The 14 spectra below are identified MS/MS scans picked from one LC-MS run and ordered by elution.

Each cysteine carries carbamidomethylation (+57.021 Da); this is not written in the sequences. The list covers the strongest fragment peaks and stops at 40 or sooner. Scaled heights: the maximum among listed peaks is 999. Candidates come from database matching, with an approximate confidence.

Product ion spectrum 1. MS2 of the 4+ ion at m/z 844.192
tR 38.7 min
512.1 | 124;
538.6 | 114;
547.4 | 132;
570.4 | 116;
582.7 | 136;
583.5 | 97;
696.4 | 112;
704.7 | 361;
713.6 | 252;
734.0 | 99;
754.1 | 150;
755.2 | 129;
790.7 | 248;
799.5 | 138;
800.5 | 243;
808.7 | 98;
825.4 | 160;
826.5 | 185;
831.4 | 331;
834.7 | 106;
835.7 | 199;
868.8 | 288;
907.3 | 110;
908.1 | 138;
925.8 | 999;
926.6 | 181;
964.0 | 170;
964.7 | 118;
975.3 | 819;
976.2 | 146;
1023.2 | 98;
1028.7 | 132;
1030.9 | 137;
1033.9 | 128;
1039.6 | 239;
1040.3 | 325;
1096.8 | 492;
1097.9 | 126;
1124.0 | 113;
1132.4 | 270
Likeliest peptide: QESPRLVETAANEVNGVILVDHNERQQSIK
Confidence: 90%
Intensity explained: 45%
Ions assigned:
- 925.8: y16^2
- 975.3: y17^2
- 1096.8: y19^2
- 868.8: y15^2
- 1132.4: y20^2
- 713.6: b13^2
- 790.7: y13^2
- 1039.6: y18^2 or y28^3
- 570.4: y9^2 or a5
- 734.0: y12^2

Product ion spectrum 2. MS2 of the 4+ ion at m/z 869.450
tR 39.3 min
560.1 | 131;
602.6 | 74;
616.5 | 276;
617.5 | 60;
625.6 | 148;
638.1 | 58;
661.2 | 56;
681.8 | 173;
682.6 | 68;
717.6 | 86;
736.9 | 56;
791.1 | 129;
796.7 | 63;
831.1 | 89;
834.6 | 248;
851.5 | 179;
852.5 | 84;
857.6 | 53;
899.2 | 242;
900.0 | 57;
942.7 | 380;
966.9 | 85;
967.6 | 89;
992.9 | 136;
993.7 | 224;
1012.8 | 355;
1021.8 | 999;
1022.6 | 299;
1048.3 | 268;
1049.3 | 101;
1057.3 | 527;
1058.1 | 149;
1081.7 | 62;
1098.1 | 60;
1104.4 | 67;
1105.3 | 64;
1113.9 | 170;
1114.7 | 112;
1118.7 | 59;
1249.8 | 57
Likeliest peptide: ALAAGGHAVMLGSLLAGTSESPGETEIYQGRRFK
Confidence: 90%
Intensity explained: 49%
Ions assigned:
- 1021.8: y18^2
- 1057.3: y19^2
- 942.7: y26^3
- 1012.8: y18-17^2 or y18-18^2
- 681.8: b15^2
- 1113.9: y20^2
- 625.6: b14^2
- 992.9: y17^2
- 560.1: b7-18
- 791.1: y6
- 717.6: b16^2

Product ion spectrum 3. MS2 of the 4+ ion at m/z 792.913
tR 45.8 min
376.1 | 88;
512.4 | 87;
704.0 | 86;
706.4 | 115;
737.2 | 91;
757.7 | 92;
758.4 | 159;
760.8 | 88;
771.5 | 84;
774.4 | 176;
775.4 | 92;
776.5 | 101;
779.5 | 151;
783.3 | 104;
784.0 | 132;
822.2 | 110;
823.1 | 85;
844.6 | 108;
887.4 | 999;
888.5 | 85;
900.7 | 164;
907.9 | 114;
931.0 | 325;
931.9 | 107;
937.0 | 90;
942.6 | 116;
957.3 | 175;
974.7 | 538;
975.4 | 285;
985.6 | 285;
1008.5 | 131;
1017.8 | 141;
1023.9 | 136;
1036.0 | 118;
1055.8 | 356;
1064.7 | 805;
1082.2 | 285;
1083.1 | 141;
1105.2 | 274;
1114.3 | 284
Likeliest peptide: MRALAIGGTAVGTGINAHPEFGELVSEEITK
Confidence: 90%
Intensity explained: 34%
Ions assigned:
- 1064.7: y20^2
- 974.7: b29^3
- 985.6: y18^2
- 1114.3: y21^2
- 957.3: y17^2
- 900.7: y16^2
- 1036.0: y19^2
- 942.6: b10
- 706.4: y6
- 937.0: b28^3

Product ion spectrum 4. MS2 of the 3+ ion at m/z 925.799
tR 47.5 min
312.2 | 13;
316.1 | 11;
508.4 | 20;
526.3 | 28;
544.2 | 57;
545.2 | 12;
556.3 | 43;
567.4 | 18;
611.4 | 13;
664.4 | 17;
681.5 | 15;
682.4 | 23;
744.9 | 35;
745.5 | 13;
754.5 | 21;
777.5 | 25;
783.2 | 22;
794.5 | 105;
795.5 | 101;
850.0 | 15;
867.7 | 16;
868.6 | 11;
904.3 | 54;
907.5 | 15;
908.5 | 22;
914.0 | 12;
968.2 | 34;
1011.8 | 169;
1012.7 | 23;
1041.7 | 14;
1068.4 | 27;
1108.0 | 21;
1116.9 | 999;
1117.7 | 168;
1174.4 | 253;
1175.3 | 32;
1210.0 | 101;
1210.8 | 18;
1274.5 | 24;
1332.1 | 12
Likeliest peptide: LDEADPISQNYFLEVSSPGAERPLK
Confidence: 90%
Intensity explained: 68%
Ions assigned:
- 1116.9: y20^2
- 1174.4: y21^2
- 1011.8: y18^2
- 1210.0: y22^2 or b22^2
- 544.2: b5
- 904.3: y16^2
- 968.2: y17^2
- 526.3: b5-18
- 1068.4: y19^2
- 1274.5: y23^2
- 783.2: y21^3
- 754.5: b7
- 545.2: b5 iso1

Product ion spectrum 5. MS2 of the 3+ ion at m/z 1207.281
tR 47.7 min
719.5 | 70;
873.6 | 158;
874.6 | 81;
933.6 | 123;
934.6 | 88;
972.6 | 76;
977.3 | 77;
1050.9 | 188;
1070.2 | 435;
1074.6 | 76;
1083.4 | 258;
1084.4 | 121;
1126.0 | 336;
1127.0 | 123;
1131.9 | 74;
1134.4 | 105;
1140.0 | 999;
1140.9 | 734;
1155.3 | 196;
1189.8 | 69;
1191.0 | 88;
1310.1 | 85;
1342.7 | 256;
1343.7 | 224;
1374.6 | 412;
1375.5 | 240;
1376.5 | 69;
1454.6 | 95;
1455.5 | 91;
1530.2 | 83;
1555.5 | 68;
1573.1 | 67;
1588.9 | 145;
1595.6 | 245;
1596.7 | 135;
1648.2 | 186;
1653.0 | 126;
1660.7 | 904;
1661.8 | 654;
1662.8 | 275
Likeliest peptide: IANDVRWLASGPRCGIGEIVIPENEPGSSIMPGK
Confidence: 90%
Intensity explained: 40%
Ions assigned:
- 1140.0: b21^2 or b32^3
- 1660.7: b31^2
- 1374.6: b25^2
- 1083.4: b20^2
- 1342.7: y13
- 1343.7: y13 iso1
- 873.6: y9
- 1310.1: b24^2
- 874.6: y9 iso1
- 977.3: b18^2
- 719.5: y7

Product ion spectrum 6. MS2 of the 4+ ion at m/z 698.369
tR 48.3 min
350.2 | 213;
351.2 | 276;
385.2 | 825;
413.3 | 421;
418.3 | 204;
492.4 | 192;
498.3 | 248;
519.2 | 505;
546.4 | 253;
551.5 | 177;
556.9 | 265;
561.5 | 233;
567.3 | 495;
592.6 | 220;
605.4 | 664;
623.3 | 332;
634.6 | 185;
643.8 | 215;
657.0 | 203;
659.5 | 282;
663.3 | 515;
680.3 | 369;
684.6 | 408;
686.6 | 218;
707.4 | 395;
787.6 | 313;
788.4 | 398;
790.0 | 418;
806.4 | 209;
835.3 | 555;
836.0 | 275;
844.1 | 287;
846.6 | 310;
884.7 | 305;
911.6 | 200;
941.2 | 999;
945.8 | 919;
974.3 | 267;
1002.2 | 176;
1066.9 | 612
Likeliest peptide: FALFPHRTILENTEYGLELQGVDK
Confidence: 90%
Intensity explained: 30%
Ions assigned:
- 945.8: b16^2
- 1066.9: b18^2
- 835.3: b14^2
- 663.3: b11^2
- 788.4: y7
- 844.1: b22^3
- 659.5: y6
- 546.4: y5
- 561.5: y10^2
- 418.3: y4
- 1002.2: b17^2

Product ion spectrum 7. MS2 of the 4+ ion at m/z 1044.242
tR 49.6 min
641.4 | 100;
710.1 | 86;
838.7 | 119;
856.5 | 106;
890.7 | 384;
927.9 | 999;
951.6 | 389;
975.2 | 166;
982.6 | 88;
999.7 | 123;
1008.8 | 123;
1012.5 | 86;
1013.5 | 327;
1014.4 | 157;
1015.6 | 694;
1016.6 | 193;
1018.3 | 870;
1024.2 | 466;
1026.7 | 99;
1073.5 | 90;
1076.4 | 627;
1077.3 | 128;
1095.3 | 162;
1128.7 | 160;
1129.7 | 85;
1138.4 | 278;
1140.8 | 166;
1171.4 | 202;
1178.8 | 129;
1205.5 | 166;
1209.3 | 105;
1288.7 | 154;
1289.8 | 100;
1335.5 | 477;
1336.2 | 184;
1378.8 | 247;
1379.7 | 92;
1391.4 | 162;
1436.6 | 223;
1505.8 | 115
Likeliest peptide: ARNGEIPFFTGIDSPYEEPEAPELVLDSGQHDREACK
Confidence: 90%
Intensity explained: 42%
Ions assigned:
- 927.9: y16^2
- 1076.4: y19^2
- 1335.5: y23^2
- 890.7: y23^3
- 1378.8: y24^2
- 1436.6: y25^2 or b26^2
- 1171.4: b32^3
- 1140.8: y20^2
- 1205.5: y21^2
- 1178.8: y31^3
- 1505.8: b14
- 641.4: b6
- 1012.5: b18^2
- 710.1: b13^2

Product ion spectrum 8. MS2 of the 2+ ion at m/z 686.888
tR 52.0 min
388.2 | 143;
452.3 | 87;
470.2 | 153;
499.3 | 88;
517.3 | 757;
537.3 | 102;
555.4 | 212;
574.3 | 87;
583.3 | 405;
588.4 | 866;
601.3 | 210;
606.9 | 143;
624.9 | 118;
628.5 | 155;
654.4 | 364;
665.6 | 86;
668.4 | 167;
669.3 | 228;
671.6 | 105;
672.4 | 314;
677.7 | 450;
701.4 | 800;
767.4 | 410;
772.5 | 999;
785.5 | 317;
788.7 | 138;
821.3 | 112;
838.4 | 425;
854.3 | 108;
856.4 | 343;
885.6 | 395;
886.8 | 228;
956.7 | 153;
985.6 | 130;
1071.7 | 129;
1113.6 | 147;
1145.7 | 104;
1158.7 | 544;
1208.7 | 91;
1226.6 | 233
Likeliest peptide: TLSDALALAEQLK
Confidence: 99%
Intensity explained: 78%
Ions assigned:
- 772.5: y7
- 588.4: y5
- 701.4: y6
- 517.3: y4
- 1158.7: y11
- 677.7: p-18^2
- 767.4: b8-18
- 583.3: b6-18
- 885.6: y8
- 654.4: b7-18
- 856.4: b9
- 785.5: b8
- 672.4: b7
- 1226.6: b12
- 886.8: y8 iso1
- 601.3: b6
- 470.2: b5-18
- 956.7: y9
- 1113.6: b11
- 388.2: y3
- 985.6: b10
- 1071.7: y10
- 1208.7: b12-18
- 499.3: y4-18

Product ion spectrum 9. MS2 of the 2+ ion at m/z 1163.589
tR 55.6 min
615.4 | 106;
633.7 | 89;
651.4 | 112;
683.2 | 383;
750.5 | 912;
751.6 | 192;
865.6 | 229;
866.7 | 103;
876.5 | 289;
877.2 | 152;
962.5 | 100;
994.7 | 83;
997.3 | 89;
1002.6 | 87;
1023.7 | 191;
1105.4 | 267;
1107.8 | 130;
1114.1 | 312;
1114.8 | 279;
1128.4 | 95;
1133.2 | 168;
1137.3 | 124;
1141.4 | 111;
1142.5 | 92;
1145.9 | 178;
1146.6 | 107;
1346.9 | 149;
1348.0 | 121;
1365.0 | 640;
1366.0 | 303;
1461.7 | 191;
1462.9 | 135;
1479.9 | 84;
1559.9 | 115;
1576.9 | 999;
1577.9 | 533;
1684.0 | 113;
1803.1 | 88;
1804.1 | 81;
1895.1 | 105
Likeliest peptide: FAAVGEGTNDTRLEDIISRYV
Confidence: 99%
Intensity explained: 73%
Ions assigned:
- 1576.9: b15
- 750.5: y6
- 1365.0: y11
- 1577.9: b15 iso1
- 683.2: y11^2
- 1366.0: y11 iso1
- 876.5: y15^2
- 1105.4: b20^2
- 865.6: y7
- 751.6: y6 iso1
- 1461.7: b14
- 1023.7: b19^2
- 1346.9: y11-18
- 1462.9: b14 iso1
- 1107.8: y9
- 1348.0: y11-18 iso1
- 1559.9: b15-17
- 866.7: y7 iso1
- 962.5: b10
- 1803.1: b17
- 1479.9: y12
- 994.7: y8
- 1804.1: b17 iso1

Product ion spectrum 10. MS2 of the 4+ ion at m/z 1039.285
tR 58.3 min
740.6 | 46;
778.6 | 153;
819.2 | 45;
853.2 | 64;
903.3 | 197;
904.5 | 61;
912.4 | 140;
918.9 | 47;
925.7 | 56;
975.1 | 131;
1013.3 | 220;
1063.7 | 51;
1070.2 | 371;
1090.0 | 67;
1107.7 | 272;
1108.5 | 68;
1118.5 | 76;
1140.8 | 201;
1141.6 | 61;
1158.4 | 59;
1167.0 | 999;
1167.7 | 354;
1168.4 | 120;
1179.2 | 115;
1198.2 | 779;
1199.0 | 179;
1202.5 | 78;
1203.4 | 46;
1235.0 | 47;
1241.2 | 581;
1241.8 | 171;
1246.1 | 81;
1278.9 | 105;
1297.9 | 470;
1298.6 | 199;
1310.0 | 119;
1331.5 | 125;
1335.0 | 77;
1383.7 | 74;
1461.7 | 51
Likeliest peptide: YTGLEGDVLGIDRFGASAPGETIINEYGFSVPNVVNRVK
Confidence: 90%
Intensity explained: 30%
Ions assigned:
- 1167.0: y21^2
- 1013.3: y28^3
- 1298.6: y12-17
- 1241.8: y11-17
- 912.4: b18^2
- 1310.0: y25^2
- 1246.1: y23^2
- 1202.5: y22^2
- 1118.5: b11
- 925.7: y8

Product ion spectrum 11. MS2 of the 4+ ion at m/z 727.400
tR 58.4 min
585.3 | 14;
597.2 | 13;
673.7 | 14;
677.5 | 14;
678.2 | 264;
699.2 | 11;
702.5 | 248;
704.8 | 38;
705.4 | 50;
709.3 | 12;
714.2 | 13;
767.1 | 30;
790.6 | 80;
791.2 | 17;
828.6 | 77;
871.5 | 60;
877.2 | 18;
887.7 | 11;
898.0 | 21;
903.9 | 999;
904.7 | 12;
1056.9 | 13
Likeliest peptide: TPPELAADIMDRGIVLTGGGALLRNLDK
Confidence: 90%
Intensity explained: 58%
Ions assigned:
- 903.9: y26^3
- 790.6: b15^2 or y23^3
- 871.5: y7
- 767.1: y22^3

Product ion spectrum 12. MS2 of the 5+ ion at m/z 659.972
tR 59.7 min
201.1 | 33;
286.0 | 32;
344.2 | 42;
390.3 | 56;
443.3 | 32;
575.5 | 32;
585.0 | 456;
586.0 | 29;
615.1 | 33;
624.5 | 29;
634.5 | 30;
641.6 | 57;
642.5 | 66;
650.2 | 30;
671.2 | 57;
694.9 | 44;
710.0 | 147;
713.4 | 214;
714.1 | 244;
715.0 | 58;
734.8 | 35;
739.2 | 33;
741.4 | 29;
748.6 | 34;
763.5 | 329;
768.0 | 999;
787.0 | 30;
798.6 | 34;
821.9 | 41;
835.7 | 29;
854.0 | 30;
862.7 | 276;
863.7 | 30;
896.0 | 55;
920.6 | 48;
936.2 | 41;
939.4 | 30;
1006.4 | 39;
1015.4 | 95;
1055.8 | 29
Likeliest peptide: DIDVPFKPSRVILQDFTGVPAVVDLASLRK
Confidence: 90%
Intensity explained: 35%
Ions assigned:
- 585.0: y11^2
- 862.7: b15^2
- 713.4: y14^2
- 710.0: b19^3
- 1015.4: b18^2
- 344.2: b3
- 936.2: b16^2
- 201.1: a2
- 443.3: b4
- 787.0: y15^2
- 634.5: y12^2

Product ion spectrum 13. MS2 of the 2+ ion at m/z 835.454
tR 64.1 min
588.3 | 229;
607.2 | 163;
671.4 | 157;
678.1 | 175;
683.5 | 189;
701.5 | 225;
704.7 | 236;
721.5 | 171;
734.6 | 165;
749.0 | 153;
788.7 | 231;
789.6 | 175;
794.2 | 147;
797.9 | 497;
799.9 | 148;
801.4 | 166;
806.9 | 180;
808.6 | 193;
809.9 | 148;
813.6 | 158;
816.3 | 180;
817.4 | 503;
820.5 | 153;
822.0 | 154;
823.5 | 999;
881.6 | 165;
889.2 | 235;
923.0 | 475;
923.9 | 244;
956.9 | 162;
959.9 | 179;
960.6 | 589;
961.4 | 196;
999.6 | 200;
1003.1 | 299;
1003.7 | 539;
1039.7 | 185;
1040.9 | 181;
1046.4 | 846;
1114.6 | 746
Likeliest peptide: IDITIDPIGTLSNQIG
Confidence: 90%
Intensity explained: 13%
Ions assigned:
- 1114.6: y11
- 999.6: y10
- 1039.7: b10
- 881.6: b8
- 671.4: b6

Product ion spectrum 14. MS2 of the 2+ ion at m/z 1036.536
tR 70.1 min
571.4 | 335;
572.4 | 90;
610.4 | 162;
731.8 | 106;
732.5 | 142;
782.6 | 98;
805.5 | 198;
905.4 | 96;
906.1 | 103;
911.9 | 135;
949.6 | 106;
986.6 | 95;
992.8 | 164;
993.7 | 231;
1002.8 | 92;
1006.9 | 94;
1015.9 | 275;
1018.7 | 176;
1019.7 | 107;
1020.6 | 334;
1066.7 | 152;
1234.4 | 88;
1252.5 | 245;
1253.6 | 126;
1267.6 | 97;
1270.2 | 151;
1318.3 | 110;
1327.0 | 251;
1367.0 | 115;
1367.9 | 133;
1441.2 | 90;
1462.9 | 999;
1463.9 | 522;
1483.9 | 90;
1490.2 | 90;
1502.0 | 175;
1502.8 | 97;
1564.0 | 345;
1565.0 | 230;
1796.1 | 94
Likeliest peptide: YVFVTPLWNFSFPPVMK
Confidence: 90%
Intensity explained: 57%
Ions assigned:
- 1462.9: y12
- 1463.9: y12 iso1
- 1564.0: y13
- 571.4: y5
- 1252.5: y10
- 1565.0: y13 iso1
- 805.5: y7
- 1502.0: b12
- 610.4: b5
- 1066.7: y9
- 1253.6: y10 iso1
- 731.8: y12^2
- 782.6: y13^2
- 1502.8: b12 iso1
- 1267.6: b10
- 1006.9: b8
- 572.4: y5 iso1
- 1483.9: b12-18

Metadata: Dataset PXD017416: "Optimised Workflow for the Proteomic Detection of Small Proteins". Sample species: Bacillus subtilis subsp. subtilis str. 168. Sample details: strain: 168 trp+; material: cells (intracellular proteins); extract: Lys-C digest; method: LTQ Orbitrap Elite, CID. Fragmentation = CID. Fragments were measured at unit resolution, so match them within 0.5 m/z.